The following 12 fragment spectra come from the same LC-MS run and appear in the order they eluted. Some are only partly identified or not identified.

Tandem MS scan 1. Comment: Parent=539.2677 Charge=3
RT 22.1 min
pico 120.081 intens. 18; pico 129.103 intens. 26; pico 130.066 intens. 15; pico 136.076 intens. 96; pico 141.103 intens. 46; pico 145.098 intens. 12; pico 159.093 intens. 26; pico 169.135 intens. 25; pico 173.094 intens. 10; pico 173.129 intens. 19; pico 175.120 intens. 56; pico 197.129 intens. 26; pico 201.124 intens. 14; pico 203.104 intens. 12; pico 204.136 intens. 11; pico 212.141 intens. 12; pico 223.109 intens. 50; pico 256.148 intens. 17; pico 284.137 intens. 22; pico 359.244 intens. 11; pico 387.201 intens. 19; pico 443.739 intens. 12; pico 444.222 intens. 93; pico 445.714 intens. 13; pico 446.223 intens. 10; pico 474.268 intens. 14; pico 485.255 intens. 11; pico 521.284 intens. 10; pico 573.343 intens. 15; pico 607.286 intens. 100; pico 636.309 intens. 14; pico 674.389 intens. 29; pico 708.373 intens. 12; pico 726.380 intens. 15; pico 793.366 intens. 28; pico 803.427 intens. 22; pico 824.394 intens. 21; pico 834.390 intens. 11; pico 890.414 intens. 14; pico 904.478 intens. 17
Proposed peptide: AKPVS[-18.0106]SSSPWYGPDR
How sure: 10%
Close rivals: AKPVSS[-18.0106]SSPWYGPDR, probability 10%; AKPVSSS[-18.0106]SPWYGPDR, probability 10%; AKPVSSSS[-18.0106]PWYGPDR, probability 10%
These differ only in where the modification sits.
Peak annotations (top candidate):
y1: 175.120
y3: 387.201
y4: 444.222
y5: 607.286
y6: 793.366
y7: 890.414
y7++: 445.714
b8: 726.380
b8-H2O: 708.373
int PV-CO: 169.135
int PV: 197.129
imm Y: 136.076
imm W: 159.093

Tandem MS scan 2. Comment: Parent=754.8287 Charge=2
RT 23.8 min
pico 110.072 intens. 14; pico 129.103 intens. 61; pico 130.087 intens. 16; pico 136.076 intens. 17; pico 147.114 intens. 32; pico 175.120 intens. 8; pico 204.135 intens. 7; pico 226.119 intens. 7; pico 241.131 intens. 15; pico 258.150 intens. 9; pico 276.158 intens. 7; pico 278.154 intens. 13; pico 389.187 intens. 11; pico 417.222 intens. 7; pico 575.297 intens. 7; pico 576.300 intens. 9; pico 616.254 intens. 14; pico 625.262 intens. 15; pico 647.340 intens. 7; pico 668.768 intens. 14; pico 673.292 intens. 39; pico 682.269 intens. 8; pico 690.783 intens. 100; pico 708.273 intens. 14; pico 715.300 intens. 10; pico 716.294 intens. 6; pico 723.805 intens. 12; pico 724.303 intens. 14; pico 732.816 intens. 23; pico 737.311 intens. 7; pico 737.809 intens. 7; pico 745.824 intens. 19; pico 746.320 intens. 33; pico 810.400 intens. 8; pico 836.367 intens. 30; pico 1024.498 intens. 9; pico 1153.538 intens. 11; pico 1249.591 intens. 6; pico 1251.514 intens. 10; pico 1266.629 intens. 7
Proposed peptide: TREGNDLYMEMK with a sodium ion in place of a proton (+21.982 Da); the site is not settled
How sure: 40%
Close rivals: none close
Peak annotations:
y1: 147.114
y2: 278.154
y6: 836.367
y10: 1251.514
b6: 673.292
b10++: 616.254
y1-H2O: 129.103
y1-NH3: 130.087
b2-NH3: 241.131
parent-H2O++: 745.824
parent-NH3++: 746.320
imm Y: 136.076

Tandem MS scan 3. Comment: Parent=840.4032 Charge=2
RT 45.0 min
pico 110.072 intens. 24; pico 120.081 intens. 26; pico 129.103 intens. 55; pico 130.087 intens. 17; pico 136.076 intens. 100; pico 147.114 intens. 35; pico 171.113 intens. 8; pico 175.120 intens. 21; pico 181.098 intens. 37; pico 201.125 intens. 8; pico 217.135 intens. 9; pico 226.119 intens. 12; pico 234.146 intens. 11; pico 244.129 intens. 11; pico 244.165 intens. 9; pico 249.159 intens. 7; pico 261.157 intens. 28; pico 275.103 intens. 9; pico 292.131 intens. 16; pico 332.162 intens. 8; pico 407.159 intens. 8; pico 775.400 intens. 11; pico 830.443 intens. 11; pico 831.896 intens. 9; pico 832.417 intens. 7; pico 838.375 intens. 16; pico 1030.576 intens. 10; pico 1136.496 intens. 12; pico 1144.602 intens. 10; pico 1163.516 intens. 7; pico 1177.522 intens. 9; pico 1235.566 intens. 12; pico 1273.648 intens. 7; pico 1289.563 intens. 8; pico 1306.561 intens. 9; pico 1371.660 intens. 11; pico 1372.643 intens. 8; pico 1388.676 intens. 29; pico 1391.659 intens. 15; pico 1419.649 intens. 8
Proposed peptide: no confident match

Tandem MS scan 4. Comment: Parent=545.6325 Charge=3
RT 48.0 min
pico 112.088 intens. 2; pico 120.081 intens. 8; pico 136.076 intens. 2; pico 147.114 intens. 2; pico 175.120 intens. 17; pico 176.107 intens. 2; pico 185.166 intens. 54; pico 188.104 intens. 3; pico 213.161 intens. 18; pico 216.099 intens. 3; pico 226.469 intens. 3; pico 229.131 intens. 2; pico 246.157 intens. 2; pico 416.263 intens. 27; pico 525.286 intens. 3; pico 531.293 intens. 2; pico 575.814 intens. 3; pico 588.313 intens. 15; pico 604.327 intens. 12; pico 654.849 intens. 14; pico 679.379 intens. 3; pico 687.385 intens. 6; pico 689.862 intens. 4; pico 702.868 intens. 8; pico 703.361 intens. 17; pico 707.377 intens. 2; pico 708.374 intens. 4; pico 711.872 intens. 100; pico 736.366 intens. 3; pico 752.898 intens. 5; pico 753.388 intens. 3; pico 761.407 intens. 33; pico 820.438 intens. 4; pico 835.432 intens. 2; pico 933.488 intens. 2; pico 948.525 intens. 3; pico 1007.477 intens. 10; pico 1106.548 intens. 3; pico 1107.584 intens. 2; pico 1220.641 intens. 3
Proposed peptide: no confident match

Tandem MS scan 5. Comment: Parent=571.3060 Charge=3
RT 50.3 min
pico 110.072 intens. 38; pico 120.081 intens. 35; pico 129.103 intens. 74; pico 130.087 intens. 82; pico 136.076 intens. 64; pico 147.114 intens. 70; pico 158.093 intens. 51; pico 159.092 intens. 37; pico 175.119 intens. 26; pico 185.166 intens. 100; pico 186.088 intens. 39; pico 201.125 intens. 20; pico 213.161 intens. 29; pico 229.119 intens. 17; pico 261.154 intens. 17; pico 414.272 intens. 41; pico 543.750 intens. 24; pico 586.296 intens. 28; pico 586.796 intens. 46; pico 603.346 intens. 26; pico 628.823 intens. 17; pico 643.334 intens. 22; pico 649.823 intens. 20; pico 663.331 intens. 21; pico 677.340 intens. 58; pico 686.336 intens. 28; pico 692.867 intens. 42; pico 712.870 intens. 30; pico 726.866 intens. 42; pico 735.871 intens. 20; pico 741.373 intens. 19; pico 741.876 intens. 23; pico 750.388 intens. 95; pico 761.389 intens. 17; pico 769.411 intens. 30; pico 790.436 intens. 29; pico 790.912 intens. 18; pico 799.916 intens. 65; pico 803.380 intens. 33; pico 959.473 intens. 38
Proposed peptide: IVDVLHEQNIVPGIK plus a calcium ion in place of two protons (+37.947 Da), site not determined
How sure: 90%
Close rivals: none close
Peak annotations:
y1: 147.114
y4: 414.272
y10++: 586.796
y11++: 643.334
y12++: 692.867
y13++: 750.388
y14++: 799.916
b2: 213.161
b9++: 543.750
b11++: 649.823
b13++: 726.866
y1-H2O: 129.103
y1-NH3: 130.087
y13-H2O++: 741.373
y13-NH3++: 741.876
y14-H2O++: 790.912
a2: 185.166
imm H: 110.072

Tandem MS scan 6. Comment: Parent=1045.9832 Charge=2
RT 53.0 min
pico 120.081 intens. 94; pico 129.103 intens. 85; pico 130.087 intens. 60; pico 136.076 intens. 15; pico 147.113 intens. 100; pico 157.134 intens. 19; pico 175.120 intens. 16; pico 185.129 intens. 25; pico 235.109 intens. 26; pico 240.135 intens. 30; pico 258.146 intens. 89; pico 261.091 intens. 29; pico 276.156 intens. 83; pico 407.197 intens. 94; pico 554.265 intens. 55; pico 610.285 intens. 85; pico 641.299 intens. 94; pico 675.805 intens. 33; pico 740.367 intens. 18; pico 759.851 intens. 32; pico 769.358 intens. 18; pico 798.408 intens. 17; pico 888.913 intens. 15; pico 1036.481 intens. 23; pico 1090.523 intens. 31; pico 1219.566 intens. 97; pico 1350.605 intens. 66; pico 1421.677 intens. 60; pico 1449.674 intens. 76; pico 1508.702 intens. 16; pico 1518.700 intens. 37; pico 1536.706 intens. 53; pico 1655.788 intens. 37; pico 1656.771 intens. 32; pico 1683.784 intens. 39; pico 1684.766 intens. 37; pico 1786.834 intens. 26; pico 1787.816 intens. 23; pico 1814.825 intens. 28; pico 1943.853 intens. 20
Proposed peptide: LAEQAERYEEMVSFMEK isolated at M+1
How sure: 99%
Close rivals: none close
Modified residues: none
Elemental formula: C90H140N22O31S2
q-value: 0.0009
Peak annotations:
y1: 147.113
y2: 276.156
y3: 407.197
y4: 554.265
y5: 641.299
y6: 740.367
b2: 185.129
b7: 798.408
b9: 1090.523
b10: 1219.566
b10++: 610.285
b11: 1350.605
b11++: 675.805
b12: 1449.674
b13: 1536.706
b14: 1683.784
b15: 1814.825
b16: 1943.853
y1-H2O: 129.103
y1-NH3: 130.087
y2-H2O: 258.146
b13-H2O: 1518.700
b13-H2O++: 759.851
a2: 157.134
a12: 1421.677
a13: 1508.702
a14: 1655.788
parent-H2O++: 1036.481
int SF: 235.109
int EM: 261.091
imm F: 120.081
imm Y: 136.076

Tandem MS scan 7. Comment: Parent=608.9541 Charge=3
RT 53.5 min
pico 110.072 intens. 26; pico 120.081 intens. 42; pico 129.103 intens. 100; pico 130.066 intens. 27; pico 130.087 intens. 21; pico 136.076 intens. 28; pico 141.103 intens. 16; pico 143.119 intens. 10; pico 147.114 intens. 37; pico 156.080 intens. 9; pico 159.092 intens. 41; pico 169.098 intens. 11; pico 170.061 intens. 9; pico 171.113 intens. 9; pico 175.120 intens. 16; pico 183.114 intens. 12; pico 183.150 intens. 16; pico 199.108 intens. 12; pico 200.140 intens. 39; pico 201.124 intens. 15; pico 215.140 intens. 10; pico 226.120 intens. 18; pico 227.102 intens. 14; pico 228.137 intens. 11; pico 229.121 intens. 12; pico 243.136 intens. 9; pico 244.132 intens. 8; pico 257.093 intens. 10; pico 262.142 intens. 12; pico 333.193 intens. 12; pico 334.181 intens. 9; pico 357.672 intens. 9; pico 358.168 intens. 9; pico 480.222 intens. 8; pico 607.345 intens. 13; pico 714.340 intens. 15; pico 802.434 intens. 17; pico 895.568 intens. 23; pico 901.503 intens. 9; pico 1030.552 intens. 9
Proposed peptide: PPPYPMDALEPHMSSR
How sure: 35%
Close rivals: KSEEMTGDNTNVQKDK isolated at M+1, probability 10%
Another sequence also explains some of the peaks.
Peak annotations (top candidate):
y1: 175.120
y4: 480.222
y6: 714.340
y6++: 357.672
imm H: 110.072
imm Y: 136.076

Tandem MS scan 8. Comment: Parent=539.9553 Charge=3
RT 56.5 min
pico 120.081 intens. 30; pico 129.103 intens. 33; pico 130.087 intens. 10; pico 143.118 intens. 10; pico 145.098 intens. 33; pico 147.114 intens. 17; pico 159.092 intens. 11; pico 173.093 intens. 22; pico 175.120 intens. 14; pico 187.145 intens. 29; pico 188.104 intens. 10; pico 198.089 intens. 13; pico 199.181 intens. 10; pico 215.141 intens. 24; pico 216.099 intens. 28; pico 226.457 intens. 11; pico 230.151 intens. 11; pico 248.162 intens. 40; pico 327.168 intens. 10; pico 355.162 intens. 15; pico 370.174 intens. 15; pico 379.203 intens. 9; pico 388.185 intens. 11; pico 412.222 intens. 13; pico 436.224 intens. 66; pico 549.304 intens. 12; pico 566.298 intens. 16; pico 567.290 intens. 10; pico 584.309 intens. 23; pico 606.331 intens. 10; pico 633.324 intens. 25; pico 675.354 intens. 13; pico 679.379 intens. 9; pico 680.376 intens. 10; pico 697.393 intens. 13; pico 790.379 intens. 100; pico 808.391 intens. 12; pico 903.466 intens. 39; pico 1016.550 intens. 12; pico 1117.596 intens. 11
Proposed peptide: ATNTLTLIDS[-18.0106]GIGMTK
How sure: 85%
Close rivals: none close
Modified residues: dehydration on S10
Elemental formula: C69H120N18O24S
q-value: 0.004
Peak annotations:
y1: 147.114
y2: 248.162
y3: 379.203
y4: 436.224
y5: 549.304
y6: 606.331
y7: 675.354
y8: 790.379
y9: 903.466
y10: 1016.550
y11: 1117.596
b2: 173.093
b4: 388.185
y1-H2O: 129.103
y1-NH3: 130.087
y2-H2O: 230.151
b4-H2O: 370.174
b6-H2O: 584.309
b7-H2O: 697.393
a2: 145.098
int TL-CO: 187.145
int TN-CO: 188.104
int TN-H2O: 198.089
int TL: 215.141
int TN: 216.099
int IDS[-18.0106]G: 355.162

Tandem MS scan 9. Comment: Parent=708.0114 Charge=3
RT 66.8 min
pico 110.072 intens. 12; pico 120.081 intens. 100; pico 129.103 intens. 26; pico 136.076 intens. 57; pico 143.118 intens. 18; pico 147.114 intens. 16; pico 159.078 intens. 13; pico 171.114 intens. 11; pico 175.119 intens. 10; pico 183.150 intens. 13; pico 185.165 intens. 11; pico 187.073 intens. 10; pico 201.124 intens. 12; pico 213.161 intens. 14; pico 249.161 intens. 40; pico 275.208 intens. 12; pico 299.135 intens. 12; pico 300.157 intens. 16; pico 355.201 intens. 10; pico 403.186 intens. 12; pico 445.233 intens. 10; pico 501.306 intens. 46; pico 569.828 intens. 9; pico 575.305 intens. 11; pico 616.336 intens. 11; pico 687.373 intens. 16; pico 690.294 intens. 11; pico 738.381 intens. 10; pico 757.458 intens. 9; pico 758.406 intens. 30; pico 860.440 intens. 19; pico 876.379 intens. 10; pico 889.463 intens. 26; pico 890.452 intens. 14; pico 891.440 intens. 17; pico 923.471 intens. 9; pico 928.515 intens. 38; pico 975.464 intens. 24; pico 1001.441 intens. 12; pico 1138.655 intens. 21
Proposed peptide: HQYVNTEEFIDAVADELK isolated at M+1
How sure: 50%
Close rivals: none close
Peak annotations:
y1: 147.114
y5: 575.305
y8: 860.440
b8: 1001.441
y1-H2O: 129.103
int IDA: 300.157
imm H: 110.072
imm F: 120.081
imm Y: 136.076

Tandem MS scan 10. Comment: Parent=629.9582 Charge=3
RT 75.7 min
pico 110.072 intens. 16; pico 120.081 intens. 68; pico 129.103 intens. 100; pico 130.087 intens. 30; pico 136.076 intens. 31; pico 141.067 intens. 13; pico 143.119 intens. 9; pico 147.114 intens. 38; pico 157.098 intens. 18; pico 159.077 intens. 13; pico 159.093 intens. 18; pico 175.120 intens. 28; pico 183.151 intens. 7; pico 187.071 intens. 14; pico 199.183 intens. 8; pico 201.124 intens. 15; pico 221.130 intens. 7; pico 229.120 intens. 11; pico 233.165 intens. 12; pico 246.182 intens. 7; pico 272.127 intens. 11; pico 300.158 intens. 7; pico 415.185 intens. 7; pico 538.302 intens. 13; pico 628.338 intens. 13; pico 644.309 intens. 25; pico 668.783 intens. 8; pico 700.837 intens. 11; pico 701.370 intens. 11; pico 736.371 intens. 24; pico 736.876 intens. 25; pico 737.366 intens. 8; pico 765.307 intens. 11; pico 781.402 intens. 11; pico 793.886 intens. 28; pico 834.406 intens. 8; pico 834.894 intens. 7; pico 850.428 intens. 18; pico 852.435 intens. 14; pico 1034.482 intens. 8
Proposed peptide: GVDLDALLDM[+15.9949]STDELVK with a calcium ion in place of two protons (+37.947 Da); the site is not settled
How sure: 40%
Close rivals: none close
Peak annotations:
y1: 147.114
y2: 246.182
b2: 157.098
b3: 272.127
y1-NH3: 130.087
a2: 129.103
int LDA: 300.158
int DLDA: 415.185

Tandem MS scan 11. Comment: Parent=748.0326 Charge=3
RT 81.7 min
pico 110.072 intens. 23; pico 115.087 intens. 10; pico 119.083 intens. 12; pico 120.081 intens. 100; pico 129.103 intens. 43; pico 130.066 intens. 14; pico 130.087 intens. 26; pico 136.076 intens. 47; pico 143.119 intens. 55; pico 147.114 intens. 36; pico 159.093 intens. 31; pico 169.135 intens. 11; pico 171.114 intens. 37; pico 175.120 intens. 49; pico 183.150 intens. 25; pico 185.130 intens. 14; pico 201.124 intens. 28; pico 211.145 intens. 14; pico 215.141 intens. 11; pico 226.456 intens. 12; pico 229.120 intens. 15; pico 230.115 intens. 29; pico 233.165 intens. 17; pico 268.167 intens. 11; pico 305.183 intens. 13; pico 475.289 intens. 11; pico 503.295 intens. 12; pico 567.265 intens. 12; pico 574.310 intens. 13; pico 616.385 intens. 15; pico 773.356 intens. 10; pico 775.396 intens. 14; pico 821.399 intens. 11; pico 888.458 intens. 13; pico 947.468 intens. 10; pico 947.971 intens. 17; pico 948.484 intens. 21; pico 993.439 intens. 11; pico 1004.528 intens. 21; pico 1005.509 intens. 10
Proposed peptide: VADDLSPSIVFIDEIDAVGTK with a calcium ion in place of two protons (+37.947 Da); the site is not settled
How sure: 40%
Close rivals: none close
Peak annotations:
y1: 147.114
y3: 305.183
y5: 475.289
b2: 171.114
y1-H2O: 129.103
y1-NH3: 130.087
a2: 143.119
imm F: 120.081

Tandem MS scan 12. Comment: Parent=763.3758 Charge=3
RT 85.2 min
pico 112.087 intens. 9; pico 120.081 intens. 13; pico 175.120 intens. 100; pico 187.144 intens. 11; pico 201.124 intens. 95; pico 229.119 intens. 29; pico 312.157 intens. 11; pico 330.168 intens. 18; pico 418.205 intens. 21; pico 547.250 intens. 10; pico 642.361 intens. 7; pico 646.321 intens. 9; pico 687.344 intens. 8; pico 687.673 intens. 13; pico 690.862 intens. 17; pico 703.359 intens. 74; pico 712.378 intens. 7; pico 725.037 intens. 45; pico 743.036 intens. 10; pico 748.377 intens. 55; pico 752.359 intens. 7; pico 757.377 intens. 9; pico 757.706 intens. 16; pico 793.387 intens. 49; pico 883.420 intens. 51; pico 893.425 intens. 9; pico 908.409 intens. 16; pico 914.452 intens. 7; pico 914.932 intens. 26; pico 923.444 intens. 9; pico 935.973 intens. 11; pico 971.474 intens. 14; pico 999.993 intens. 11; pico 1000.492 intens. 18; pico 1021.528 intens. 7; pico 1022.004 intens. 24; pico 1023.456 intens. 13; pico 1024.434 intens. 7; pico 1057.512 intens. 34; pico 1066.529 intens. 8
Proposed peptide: no peptide assigned

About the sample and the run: The sample was digested using trypsin. For these spectra the fragmentation method was HCD.